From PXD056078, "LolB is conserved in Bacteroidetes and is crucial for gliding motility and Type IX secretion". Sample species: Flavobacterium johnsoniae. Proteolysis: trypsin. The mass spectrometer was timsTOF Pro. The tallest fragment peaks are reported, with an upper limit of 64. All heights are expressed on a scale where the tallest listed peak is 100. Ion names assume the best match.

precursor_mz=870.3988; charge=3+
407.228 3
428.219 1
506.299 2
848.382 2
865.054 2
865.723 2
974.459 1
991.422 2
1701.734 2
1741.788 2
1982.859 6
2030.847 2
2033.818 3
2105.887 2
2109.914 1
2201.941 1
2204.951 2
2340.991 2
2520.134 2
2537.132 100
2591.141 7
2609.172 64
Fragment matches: 407.228 -> y3, 506.299 -> y4, 428.219 -> b4, 2609.172 -> precursor
Plausible peptides:
#1 VVNDKPDFEC(+57.02)M(+15.99)VEGHTDNVPYK [60%]
#2 other [40%]
Neutral mass: 2608.175 Da